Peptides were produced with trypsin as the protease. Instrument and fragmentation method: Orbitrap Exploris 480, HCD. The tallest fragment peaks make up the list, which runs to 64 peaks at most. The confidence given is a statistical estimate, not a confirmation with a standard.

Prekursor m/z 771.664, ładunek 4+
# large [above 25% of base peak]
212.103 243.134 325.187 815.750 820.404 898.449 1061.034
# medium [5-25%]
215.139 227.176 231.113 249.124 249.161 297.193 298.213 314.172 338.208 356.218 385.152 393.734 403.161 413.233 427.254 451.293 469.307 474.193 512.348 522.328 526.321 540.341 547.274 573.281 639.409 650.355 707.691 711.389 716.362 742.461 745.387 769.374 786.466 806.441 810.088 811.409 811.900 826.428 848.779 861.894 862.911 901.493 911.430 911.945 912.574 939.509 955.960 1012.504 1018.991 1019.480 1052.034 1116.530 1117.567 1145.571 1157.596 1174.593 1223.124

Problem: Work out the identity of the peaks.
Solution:
y6 786.47
y6++ 393.73
y7 +D 901.49
y9 +ED 1145.57
y9++ 573.28
y14++ 820.40
y14+++ 547.27
y16++ +GV 898.45
y17++ +D 955.96
y18++ +L 1012.50
y19++ +P 1061.03
y19+++ 707.69
y20++ +L 1117.57
y20+++ 745.39
y21++ +N 1174.59
y22++ +P 1223.12
y22+++ 815.75
y23+++ +V 848.78
b2 +EL 243.13
b3 +L 356.22
b4 +L 469.31
b5 +A 540.34
b6 +V 639.41
y14-H2O++ 811.41
y14-NH3++ 811.90
y19-H2O++ 1052.03
b3-H2O 338.21
b4-H2O 451.29
b5-H2O 522.33
a2 215.14
a5 512.35
internal PN 212.10
internal LL 227.18
internal LLA 298.21
internal PNL 325.19
internal PNLPLD 650.36

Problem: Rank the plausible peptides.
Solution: ELLLAVPNLPLDGVPPGKDEDDNVEIRR (prob. 99%)

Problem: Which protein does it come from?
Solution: Serine--tRNA ligase (serS, A1B4S2), residues 100 to 127.

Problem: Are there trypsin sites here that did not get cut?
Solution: No cut occurred after K18 and R27, so the count is 2.